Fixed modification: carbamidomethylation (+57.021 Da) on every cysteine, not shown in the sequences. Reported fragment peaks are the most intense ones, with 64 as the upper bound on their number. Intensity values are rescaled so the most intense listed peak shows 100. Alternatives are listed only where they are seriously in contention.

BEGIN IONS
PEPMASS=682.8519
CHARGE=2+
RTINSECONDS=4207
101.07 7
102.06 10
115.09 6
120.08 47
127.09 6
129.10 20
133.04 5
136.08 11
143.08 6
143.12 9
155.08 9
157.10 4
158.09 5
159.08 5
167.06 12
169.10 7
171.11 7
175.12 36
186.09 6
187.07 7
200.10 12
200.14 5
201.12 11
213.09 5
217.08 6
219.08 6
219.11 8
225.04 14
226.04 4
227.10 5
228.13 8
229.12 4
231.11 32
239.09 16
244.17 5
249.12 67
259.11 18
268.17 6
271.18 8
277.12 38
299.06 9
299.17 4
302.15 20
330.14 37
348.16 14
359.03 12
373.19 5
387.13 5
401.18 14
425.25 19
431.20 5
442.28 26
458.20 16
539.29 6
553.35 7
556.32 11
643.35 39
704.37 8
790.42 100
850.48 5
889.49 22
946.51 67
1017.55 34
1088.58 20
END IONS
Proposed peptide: EFAAGVFSNPAVR - 99%
Elemental formula: C62H93N17O18; Calculated monoisotopic mass: 1363.6884 Da; Intensity explained: 74%; Backbone bonds with an ion: 9 of 12; From protein: Secretory carrier-associated membrane protein 3 (SCAMP3, O14828); Location: 317-329; Protein's organism: Homo sapiens; Observed mass: 1363.689 Da; Residues the ladder does not order: E1-F2, P10-V12
Matched peaks: a1 at 102.06, internal AA-CO at 115.09, immonium F at 120.08, internal GV-CO at 129.10, internal AA at 143.08, internal AV-CO at 143.12, internal GV at 157.10, y1-NH3 at 158.09, internal PA at 169.10, internal AV at 171.11, y1 at 175.12, internal AAG at 200.10, internal FA at 219.11, internal AGV at 228.13, a2 at 249.12, b2-H2O at 259.11, internal PAV at 268.17, b2 at 277.12, internal AAGV at 299.17, b3-H2O at 330.14, b3 at 348.16, b4-H2O at 401.18, y4-NH3 at 425.25, y4 at 442.28, b5-H2O at 458.20, y5-NH3 at 539.29, y5 at 556.32, y6 at 643.35, y7 at 790.42, y8 at 889.49, y9 at 946.51, y10 at 1017.55, y11 at 1088.58

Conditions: In terms of species, the sample is from Homo sapiens. Sample conditions: material: primary macrophages; treatment: influenza A virus infection (H3N2 Udorn); time: 6 h; extract: phosphopeptide enrichment (iron affinity); method: Q Exactive positive DDA top10 HCD, 110 min gradient. Peptides were fragmented with HCD.